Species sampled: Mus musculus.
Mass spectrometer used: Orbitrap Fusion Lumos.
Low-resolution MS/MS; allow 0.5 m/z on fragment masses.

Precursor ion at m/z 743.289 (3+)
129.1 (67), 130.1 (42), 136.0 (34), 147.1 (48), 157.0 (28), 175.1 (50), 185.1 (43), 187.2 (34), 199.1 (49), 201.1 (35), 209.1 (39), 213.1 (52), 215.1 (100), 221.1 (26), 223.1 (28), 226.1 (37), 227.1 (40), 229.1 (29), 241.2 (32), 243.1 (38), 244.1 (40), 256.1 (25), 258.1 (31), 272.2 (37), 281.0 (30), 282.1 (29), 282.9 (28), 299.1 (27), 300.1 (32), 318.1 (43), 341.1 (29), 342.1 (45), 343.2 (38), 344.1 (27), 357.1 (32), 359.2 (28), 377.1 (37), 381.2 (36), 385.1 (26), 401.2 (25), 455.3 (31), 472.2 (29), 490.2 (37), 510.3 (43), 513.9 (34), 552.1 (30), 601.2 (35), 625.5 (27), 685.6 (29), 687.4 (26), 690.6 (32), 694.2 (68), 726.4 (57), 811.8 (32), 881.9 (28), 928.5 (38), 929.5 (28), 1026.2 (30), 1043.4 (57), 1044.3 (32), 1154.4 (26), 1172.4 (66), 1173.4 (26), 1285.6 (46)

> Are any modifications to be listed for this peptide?
Yes, the peptide bears phosphorylation on S18.

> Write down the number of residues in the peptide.
Its length is 19 residues.

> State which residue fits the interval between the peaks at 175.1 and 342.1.
Peak-to-peak difference 167.0; matches serine (S) with phosphorylation, residue mass 167.0.

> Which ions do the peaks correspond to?
y1 175.1 | y2 342.1 | y8 1026.2 | y8^2+ 513.9 | b2 243.1 | b3 300.1 | y1-H2O 157.0 | y2-H3PO4 244.1 | y4-H3PO4 510.3 | a2 215.1 | a3 272.2 | y3-H3PO4 or y9^3+ 381.2

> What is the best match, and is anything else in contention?
- LEGDSDDLLEDSDSEEHS[Phospho]R	98%

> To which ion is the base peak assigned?
m/z 215.1 is due to a2, that is, the first 2 residues (LE), charge 1+, minus CO.

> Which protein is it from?
Dual E2 ubiquitin-conjugating enzyme/E3 ubiquitin-protein ligase BIRC6 (Birc6, O88738), residues 472 to 490.

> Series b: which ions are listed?
b2 and b3.

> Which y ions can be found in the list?
y1, y2 and y8.